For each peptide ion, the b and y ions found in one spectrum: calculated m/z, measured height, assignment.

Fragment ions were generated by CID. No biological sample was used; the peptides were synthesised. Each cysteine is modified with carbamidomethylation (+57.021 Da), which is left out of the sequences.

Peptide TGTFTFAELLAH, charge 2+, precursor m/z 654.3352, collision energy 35
227.114	12	y2
260.124	10	b3
340.198	23	y3
407.193	6	b4
451.243	3	y8^2
453.282	27	y4
508.240	13	b5
524.777	8	y9^2
575.301	19	y10^2
582.325	40	y5
603.811	3	y11^2
726.346	8	b7
800.430	91	y7
855.388	6	b8
901.478	100	y8
968.472	13	b9
1048.546	44	y9
1081.556	10	b10
1149.594	8	y10
1152.594	6	b11

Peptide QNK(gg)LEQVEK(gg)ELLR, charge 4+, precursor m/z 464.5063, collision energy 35
175.119	11	y1
201.147	5	y3^2
243.109	11	b2
258.161	5	y5^3
265.668	3	y4^2
288.203	42	y2
299.669	14	b4^2
334.198	3	y7^3
364.190	14	b5^2
376.884	12	y8^3
386.737	34	y5^2
401.287	47	y3
419.898	20	y9^3
428.220	14	b6^2
442.565	30	b9^3
451.259	29	y6^2
457.593	2	y10^3
477.754	6	b7^2
485.247	14	b3
500.793	100	y7^2
523.274	10	b11^3
530.330	28	y4
538.305	18	y11^3
542.275	11	b8^2
560.969	3	b12^3
564.822	42	y8^2
576.320	10	y12^3
598.331	5	b4
629.344	53	y9^2
663.344	2	b9^2
685.886	8	y10^2
727.373	5	b5
772.468	4	y5
784.407	1	b11^2
901.510	3	y6
1000.579	1	y7

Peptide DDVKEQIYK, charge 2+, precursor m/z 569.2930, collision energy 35
231.061	2	b2
276.163	3	y4^2
294.137	4	b5^2
310.176	9	y2
330.130	2	b3
358.167	1	b6^2
404.732	12	y6^2
423.260	4	y3
454.266	100	y7^2
496.240	14	b8^2
511.779	20	y8^2
551.319	89	y4
587.267	2	b5
680.361	36	y5
715.326	4	b6
808.456	24	y6
828.410	10	b7
907.525	3	y7
991.473	7	b8

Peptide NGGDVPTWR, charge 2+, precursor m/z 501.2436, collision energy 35
172.072	5	b2
175.119	6	y1
229.093	3	b3
329.687	4	y5^2
344.120	18	b4
361.198	2	y2
387.201	2	y6^2
415.711	24	y7^2
443.188	39	b5
444.222	14	y8^2
462.246	3	y3
559.299	100	y4
658.367	20	y5
773.394	8	y6
827.368	5	b8
830.416	13	y7
887.437	1	y8

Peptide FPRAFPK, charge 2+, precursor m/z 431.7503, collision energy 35
147.113	5	y1
244.166	27	y2
245.128	5	b2
310.171	6	b5^2
358.698	33	b6^2
391.234	3	y3
401.230	3	b3
462.271	2	y4
472.267	12	b4
618.372	6	y5
619.335	100	b5
715.425	9	y6
716.388	5	b6

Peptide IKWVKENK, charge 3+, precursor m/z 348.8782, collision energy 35
147.113	3	y1
242.186	5	b2
259.650	2	y4^2
261.156	13	y2
309.184	3	y5^2
328.218	3	b5^2
390.198	5	y3
392.739	9	b6^2
402.224	60	y6^2
428.266	2	b3
449.761	8	b7^2
466.272	100	y7^2
518.293	7	y4
527.334	2	b4
617.362	3	y5
655.429	1	b5
803.441	3	y6

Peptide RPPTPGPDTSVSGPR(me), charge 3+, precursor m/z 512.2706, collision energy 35
254.161	1	b2
265.158	3	y5^2
286.187	4	y2
308.674	1	y6^2
343.209	36	y3
352.198	1	b7^2
359.198	2	y7^2
409.711	2	b8^2
430.241	97	y4
452.262	16	b4
460.235	10	b9^2
465.238	6	y9^2
493.749	3	y10^2
503.751	29	b10^2
529.309	17	y5
542.275	20	y11^2
553.285	100	b11^2
596.801	69	b12^2
606.336	5	b6
616.341	8	y6
625.312	6	b13^2
641.325	1	y13^2
717.389	2	y7
818.416	1	b8
919.463	2	b9
1006.495	3	b10

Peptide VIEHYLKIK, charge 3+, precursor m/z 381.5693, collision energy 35
147.113	1	y1
213.160	16	b2
240.134	1	b4^2
260.197	1	y2
332.723	5	y5^2
388.292	2	y3
401.253	11	y6^2
465.774	95	y7^2
479.261	3	b4
498.797	2	b8^2
501.376	3	y4
522.316	100	y8^2
664.439	4	y5

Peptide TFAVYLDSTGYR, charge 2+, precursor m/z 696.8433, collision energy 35
249.123	19	b2
320.160	33	b3
338.182	7	y2
395.204	22	y3
419.229	26	b4
496.251	27	y4
537.267	4	y9^2
572.785	12	y10^2
582.292	23	b5
583.283	70	y5
646.320	3	y11^2
810.403	24	b7
811.394	58	y7
897.435	19	b8
974.458	100	y8
998.483	12	b9
1055.504	4	b10
1073.526	24	y9
1144.563	34	y10
1218.568	5	b11